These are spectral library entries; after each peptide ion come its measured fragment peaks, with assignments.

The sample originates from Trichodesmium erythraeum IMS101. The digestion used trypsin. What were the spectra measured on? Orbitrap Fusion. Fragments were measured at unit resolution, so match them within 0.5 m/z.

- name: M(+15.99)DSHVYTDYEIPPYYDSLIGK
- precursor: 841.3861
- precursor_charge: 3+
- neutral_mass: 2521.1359
<576.8, 100> y10^2,
<577.3, 87>,
<1153.5, 66>,
<1152.5, 62> y10,
<1286.5, 59>,
<1055.5, 47> y9,
<1257.4, 47> b10,
<965.3, 46> b8,
<586.2, 40> b5,
<1258.4, 39> b10 M+1,
<136.1, 33> immonium Y,
<636.2, 32>,
<836.3, 32>,
<966.3, 31> b8 M+1,
<1056.5, 30> y9 M+1,
<577.7, 29>,
<204.2, 29> y2,
<949.4, 28>,
<1194.4, 26>,
<837.4, 26>,
<558.2, 26> a5,
<522.2, 25>,
<749.3, 24> b6,
<795.4, 23> y7,
<1259.4, 23>,
<1154.5, 23>,
<284.2, 23>,
<487.2, 23> b4,
<762.3, 22>,
<528.8, 21>,
<528.3, 21> y9^2,
<950.4, 20>,
<818.3, 20>,
<808.4, 20>,
<757.9, 20>,
<637.3, 20>,
<809.4, 19>,
<796.4, 19>,
<722.2, 19>,
<587.2, 18> b5 M+1,
<958.5, 18> y8,
<1193.4, 17>,
<711.2, 17>,
<1129.4, 17>,
<539.2, 17>,
<721.3, 17>,
<1287.6, 16>,
<584.3, 16>,
<1128.4, 15> b9,
<1064.4, 14>,
<737.4, 14>,
<517.3, 14> y5,
<317.2, 13> y3,
<705.2, 13>,
<303.1, 13>,
<233.1, 13>,
<948.4, 13>,
<626.3, 13>,
<171.1, 13>,
<261.2, 13>,
<816.6, 13>,
<750.3, 12> b6 M+1,
<723.3, 12>,
<324.1, 12>,
<358.2, 12>,
<898.3, 12>,
<147.1, 12> y1,
<790.3, 11>,
<959.4, 11> y8 M+1,
<469.2, 11> b4-H2O,
<521.3, 11>,
<834.3, 11>,
<638.3, 11>,
<1101.4, 10>,
<1006.5, 10>,
<832.3, 10> b7-H2O,
<608.1, 10>,
<770.3, 10>,
<568.3, 10>,
<423.2, 10>,
<186.1, 10> y2-H2O,
<1134.4, 10>,
<1230.4, 10>,
<398.2, 9> y7^2,
<901.2, 9>,
<724.3, 9>,
<1189.6, 9>,
<794.7, 9>,
<459.2, 9> a4,
<819.3, 9>,
<1076.5, 9>,
<655.3, 9>,
<1039.5, 9>,
<494.1, 9>,
<518.3, 9>,
<753.6, 9>,
<585.2, 9>,
<597.2, 9>,
<395.2, 9>,
<523.2, 9>
//
Estimated confidence: 99%

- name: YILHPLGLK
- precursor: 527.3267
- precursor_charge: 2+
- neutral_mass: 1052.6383
<249.2, 100> a2,
<136.1, 80>,
<777.5, 67> y7,
<277.1, 37> b2,
<778.4, 31> y7 M+1,
<646.3, 31>,
<664.4, 29> y6,
<430.3, 28> y4,
<353.2, 24>,
<317.2, 23> y3,
<251.1, 22>,
<381.3, 20>,
<147.1, 19> y1,
<332.7, 19> y6^2,
<268.2, 17>,
<130.2, 16>,
<518.3, 14> precursor-H2O^2,
<330.2, 14>,
<129.2, 14>,
<223.2, 13>,
<250.1, 13>,
<631.4, 13>,
<638.3, 12>,
<665.4, 12> y6 M+1,
<890.5, 11> y8,
<499.2, 11> a4,
<794.4, 10> b7,
<183.1, 9>,
<235.1, 9>,
<647.3, 9>,
<509.3, 8> b4-H2O,
<234.2, 8>,
<399.3, 8>,
<431.3, 8> y4 M+1,
<137.1, 8>,
<500.3, 8>,
<389.2, 7>,
<461.2, 7>,
<166.1, 7>,
<519.3, 7>,
<348.2, 7>,
<333.2, 7>,
<639.3, 6>,
<228.2, 6>,
<278.1, 6>,
<199.2, 6>,
<260.2, 6> y2,
<632.3, 5>,
<354.2, 5>,
<175.1, 5>,
<364.3, 5>,
<211.2, 5>,
<445.8, 5>,
<252.2, 5>,
<657.4, 5>,
<143.1, 5>,
<446.3, 5>,
<795.4, 5> b7 M+1,
<318.2, 5>,
<510.3, 5>,
<628.3, 5>,
<231.1, 5>,
<779.4, 5>,
<603.4, 4>,
<382.2, 4>,
<891.5, 4> y8 M+1,
<440.2, 4>,
<751.4, 4>,
<331.1, 4>,
<369.2, 4>,
<482.3, 4>,
<428.3, 4>,
<341.2, 4>,
<490.3, 4>,
<629.3, 4>,
<433.3, 4>,
<879.5, 4>,
<171.1, 4>,
<227.2, 4>,
<277.5, 3>,
<372.3, 3> b3-H2O,
<536.2, 3>,
<907.5, 3> b8,
<759.4, 3>,
<244.2, 3>,
<766.4, 3>,
<128.8, 3>,
<289.1, 3>,
<696.4, 3>,
<405.3, 3>,
<203.1, 3>,
<361.1, 3>,
<585.3, 3>,
<744.4, 3>,
<345.2, 3>,
<848.4, 3>,
<743.3, 3>,
<269.2, 3>,
<226.1, 3>,
<567.3, 3>
//
Estimated confidence: 99%

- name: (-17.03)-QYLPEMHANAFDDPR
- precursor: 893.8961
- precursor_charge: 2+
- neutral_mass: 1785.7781
<272.2, 100> y2,
<808.0, 47>,
<882.4, 19> b7,
<227.1, 18>,
<175.1, 16> y1,
<787.5, 16>,
<746.3, 15>,
<834.4, 13> y7,
<896.4, 13>,
<805.8, 13>,
<1100.5, 13>,
<760.3, 12>,
<576.2, 12>,
<792.5, 11>,
<200.1, 11>,
<1147.6, 11>,
<883.4, 11> b7 M+1,
<199.1, 11>,
<888.6, 10>,
<778.2, 10>,
<1075.0, 10>,
<417.2, 10>,
<583.2, 10>,
<861.9, 9>,
<536.9, 9>,
<651.4, 9>,
<825.3, 9>,
<900.5, 9>,
<715.8, 9>,
<856.0, 9>,
<1042.4, 9> y9,
<721.8, 9>,
<819.3, 9>,
<763.8, 9>,
<662.3, 9>,
<1159.6, 8>,
<898.9, 8>,
<1043.4, 8>,
<442.2, 8>,
<185.1, 8>,
<1158.6, 8>,
<590.3, 8>,
<439.2, 8>,
<1195.6, 8>,
<1012.3, 8>,
<1515.5, 8> b13,
<826.3, 8>,
<826.8, 8>,
<558.2, 8>,
<974.4, 8>,
<661.9, 8>,
<918.4, 8>,
<255.0, 8>,
<345.1, 8>,
<653.8, 7>,
<602.2, 7>,
<902.4, 7>,
<719.8, 7>,
<574.3, 7>,
<401.2, 7>,
<771.3, 7>,
<859.4, 7>,
<769.3, 7>,
<838.5, 7> y14^2,
<683.2, 7>,
<1133.8, 7>,
<497.2, 7>,
<644.9, 7>,
<183.1, 7>,
<453.2, 7> y8^2,
<806.7, 7>,
<358.1, 7>,
<711.2, 7>,
<612.4, 7>,
<129.1, 7>,
<781.3, 7>,
<841.3, 7>,
<201.1, 7>,
<1001.4, 6>,
<833.4, 6>,
<1401.7, 6>,
<595.1, 6>,
<757.3, 6>,
<753.4, 6>,
<501.1, 6>,
<1068.4, 6>,
<675.8, 6>,
<568.2, 6>,
<1658.6, 6>,
<831.4, 6>,
<464.1, 6>,
<577.3, 6>,
<157.0, 6> y1-H2O,
<1058.6, 6>,
<468.2, 6> b4-NH3,
<194.1, 6>,
<547.2, 6>,
<553.3, 6>,
<616.2, 6>,
<825.8, 6>
//
Estimated confidence: 99%

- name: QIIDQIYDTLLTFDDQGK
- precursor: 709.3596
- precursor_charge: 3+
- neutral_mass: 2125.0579
<810.3, 100> y7,
<811.3, 63> y7 M+1,
<136.0, 46> immonium Y,
<562.2, 43> y5,
<694.3, 40> b6-NH3,
<581.2, 38> b5-NH3,
<447.2, 36> y4,
<357.1, 35>,
<923.4, 32> y8,
<470.2, 28> b4,
<755.4, 28>,
<598.3, 27> b5,
<332.2, 27> y3,
<924.4, 26>,
<563.2, 26>,
<315.2, 23> y3-NH3,
<214.2, 23> a2,
<580.3, 22> b5-H2O,
<925.5, 21>,
<712.3, 21>,
<1055.4, 19>,
<695.3, 19> b6-NH3 M+1,
<693.4, 18> b6-H2O,
<854.5, 18>,
<545.2, 17> y5-NH3,
<187.1, 17> y2-NH3,
<362.1, 17>,
<599.3, 17>,
<215.1, 17>,
<338.2, 17> b3-NH3,
<279.1, 17>,
<1073.4, 16>,
<244.0, 16>,
<585.3, 15>,
<358.2, 15>,
<812.3, 15>,
<472.2, 15>,
<906.3, 15>,
<582.3, 14> b5-NH3 M+1,
<749.4, 14>,
<171.1, 14>,
<862.4, 14>,
<242.1, 13> b2,
<453.2, 12> b4-NH3,
<452.2, 12> b4-H2O,
<197.1, 12>,
<196.1, 12>,
<204.1, 12> y2,
<355.1, 12>,
<537.3, 12>,
<314.2, 11> y3-H2O,
<546.2, 11>,
<692.2, 11> y6-NH3,
<553.2, 11>,
<570.2, 11>,
<199.1, 11>,
<1090.3, 11>,
<1072.4, 10>,
<572.2, 10>,
<683.4, 10> a6,
<518.2, 10>,
<1037.5, 10>,
<461.3, 10>,
<137.1, 10>,
<633.2, 10>,
<514.1, 10>,
<520.2, 10>,
<856.4, 10> b7-H2O,
<528.2, 10>,
<333.2, 9>,
<761.4, 9>,
<744.3, 9>,
<307.2, 9>,
<359.1, 9>,
<794.4, 9>,
<448.2, 9> y4 M+1,
<522.4, 9>,
<353.1, 9>,
<425.3, 9>,
<464.2, 9>,
<583.3, 9>,
<438.2, 9>,
<592.3, 9>,
<989.5, 9> b8,
<479.1, 9>,
<907.3, 9>,
<229.1, 8>,
<818.3, 8>,
<538.4, 8>,
<429.2, 8> y4-H2O,
<476.2, 8>,
<280.1, 8>,
<342.1, 8>,
<312.1, 8>,
<536.7, 8>,
<589.2, 8>,
<430.2, 8>,
<395.1, 8>,
<680.3, 8>,
<763.4, 8>
//
Estimated confidence: 99%

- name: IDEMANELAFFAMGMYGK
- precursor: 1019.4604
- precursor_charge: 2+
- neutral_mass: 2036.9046
<555.2, 100> y5,
<229.1, 78> b2,
<367.2, 70> y3,
<358.1, 69> b3,
<686.2, 56> y6,
<331.2, 55>,
<904.4, 51> y8,
<758.3, 48>,
<245.0, 43>,
<444.2, 41>,
<515.3, 41>,
<411.2, 38>,
<1123.5, 33>,
<376.1, 33>,
<1122.5, 33> y10,
<244.1, 33>,
<1051.4, 32> y9,
<768.3, 32>,
<757.3, 31> y7,
<447.2, 31>,
<359.1, 30>,
<905.4, 30> y8 M+1,
<267.1, 29>,
<611.3, 27>,
<439.2, 27>,
<1052.5, 27> y9 M+1,
<629.3, 27>,
<1127.5, 27>,
<556.2, 26> y5 M+1,
<326.2, 26>,
<657.2, 26> b6-NH3,
<428.1, 25>,
<332.2, 25>,
<461.2, 25> a4,
<576.2, 25>,
<313.2, 24>,
<586.2, 24>,
<687.2, 24>,
<204.2, 24> y2,
<354.1, 24>,
<686.8, 24>,
<639.3, 23>,
<1235.5, 23> y11,
<498.2, 22> y4,
<404.2, 22>,
<885.5, 22>,
<413.1, 22>,
<499.1, 22>,
<525.1, 21>,
<185.0, 21>,
<614.2, 21>,
<357.2, 21>,
<581.2, 21>,
<1015.4, 20>,
<449.2, 20>,
<759.3, 20>,
<497.2, 20>,
<479.2, 20>,
<597.2, 19>,
<858.4, 19>,
<186.1, 19>,
<320.1, 19>,
<175.1, 19>,
<405.1, 19>,
<482.3, 19>,
<625.2, 19>,
<547.2, 19>,
<377.1, 18>,
<965.4, 18>,
<706.3, 18>,
<649.3, 18>,
<521.1, 18>,
<516.2, 18>,
<427.1, 18>,
<543.1, 18>,
<416.1, 17>,
<1252.5, 17>,
<401.1, 17>,
<596.3, 17>,
<383.2, 17>,
<658.1, 17>,
<201.2, 17>,
<381.0, 17>,
<398.2, 17>,
<646.2, 17> a6,
<441.1, 16>,
<564.2, 16>,
<744.2, 16>,
<640.2, 16>,
<626.2, 16>,
<1124.5, 16>,
<443.3, 16>,
<804.3, 16>,
<397.2, 15>,
<410.2, 15>,
<510.2, 15>,
<384.2, 15>,
<535.2, 15>,
<487.2, 15>,
<522.2, 15>
//
Estimated confidence: 99%